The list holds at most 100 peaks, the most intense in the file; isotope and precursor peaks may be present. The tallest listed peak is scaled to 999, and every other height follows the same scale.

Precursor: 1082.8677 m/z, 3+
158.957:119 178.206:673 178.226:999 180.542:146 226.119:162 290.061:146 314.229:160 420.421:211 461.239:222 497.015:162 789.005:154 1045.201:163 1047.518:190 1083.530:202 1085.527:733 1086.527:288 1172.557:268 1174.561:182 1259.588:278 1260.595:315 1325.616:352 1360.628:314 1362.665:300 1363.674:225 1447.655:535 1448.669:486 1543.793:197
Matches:
- AFTGEGQK[+114.0429]LGSTAPQVLSTSSPAQQAENEAK (60%)
Peaks accounted for: 461.239 (y4+) | 1085.527 (y10+) | 1172.557 (y11+ +S) | 1259.588 (y12+ +S) | 1360.628 (y13+ +T) | 1447.655 (y14+ +S) | 1362.665 (b13+) | 1086.527 (y10+ isotope) | 1260.595 (y12+ isotope) | 1363.674 (b13+ isotope) | 1448.669 (y14+ isotope)

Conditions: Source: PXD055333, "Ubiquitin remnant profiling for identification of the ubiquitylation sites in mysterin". This sample is of Homo sapiens origin. Digestion protease: trypsin. Note that the data were acquired on Orbitrap Fusion Lumos with HCD fragmentation.